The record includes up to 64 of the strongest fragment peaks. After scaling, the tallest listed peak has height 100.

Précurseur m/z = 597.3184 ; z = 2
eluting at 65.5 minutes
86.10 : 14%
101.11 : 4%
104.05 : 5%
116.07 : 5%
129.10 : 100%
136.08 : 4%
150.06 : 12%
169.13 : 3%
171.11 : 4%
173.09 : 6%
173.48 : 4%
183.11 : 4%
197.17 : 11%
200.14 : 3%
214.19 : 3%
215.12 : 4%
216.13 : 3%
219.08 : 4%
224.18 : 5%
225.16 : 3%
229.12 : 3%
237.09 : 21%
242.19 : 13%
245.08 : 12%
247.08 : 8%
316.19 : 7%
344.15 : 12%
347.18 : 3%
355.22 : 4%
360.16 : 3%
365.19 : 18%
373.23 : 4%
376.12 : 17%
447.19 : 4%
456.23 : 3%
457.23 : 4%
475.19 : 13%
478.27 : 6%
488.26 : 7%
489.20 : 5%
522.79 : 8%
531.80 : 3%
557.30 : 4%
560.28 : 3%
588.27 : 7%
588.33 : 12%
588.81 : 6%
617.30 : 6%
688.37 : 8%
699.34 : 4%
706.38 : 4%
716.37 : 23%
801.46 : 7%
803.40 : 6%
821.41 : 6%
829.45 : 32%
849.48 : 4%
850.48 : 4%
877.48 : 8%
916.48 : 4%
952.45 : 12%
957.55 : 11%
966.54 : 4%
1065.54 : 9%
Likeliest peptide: KLMDEVIKSM
How sure: very strong, 99%
Precursor mass error: +2.2 ppm; Intensity explained: 61%; Cleavages seen: 9 of 9; Source protein: Exosome complex component RRP43 (EXOSC8, Q96B26); Protein's organism: Homo sapiens; Observed mass: 1192.622 Da
Fragment assignments: 86.10 [L/I immonium]; 101.11 [a1]; 104.05 [M immonium]; 150.06 [y1]; 214.19 [a2]; 216.13 [int(KS)]; 219.08 [y2-H2O]; 224.18 [b2-H2O]; 225.16 [b2-NH3]; 229.12 [int(EV)]; 237.09 [y2]; 242.19 [b2]; 245.08 [int(DE)]; 247.08 [int(MD)]; 344.15 [int(DEV)]; 347.18 [y3-H2O]; 355.22 [b3-H2O]; 360.16 [int(LMD)]; 365.19 [y3]; 373.23 [b3]; 376.12 [int(MDE)]; 457.23 [int(DEVI)]; 475.19 [int(MDEV)]; 478.27 [y4]; 488.26 [b4]; 489.20 [int(LMDE)]; 522.79 [b9 2+]; 617.30 [b5]; 688.37 [y6-H2O]; 699.34 [b6-NH3]; 706.38 [y6]; 716.37 [b6]; 801.46 [a7]; 803.40 [y7-H2O]; 821.41 [y7]; 829.45 [b7]; 952.45 [y8]; 957.55 [b8]; 1065.54 [y9]

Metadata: Organism(s): Homo sapiens. The sample: run type: fraction series; strain: SK-N-MC expressing HLA-A*02:01; material: cells; health: Ewing sarcoma; treatment: interferon gamma; dose: 100 IU/mL; time: 24 h; extract: HLA class I peptides (bb7.2 immunoprecipitation); fraction: 2. Protease digestion: not performed. The spectra come from Orbitrap Fusion, and fragmentation was by HCD.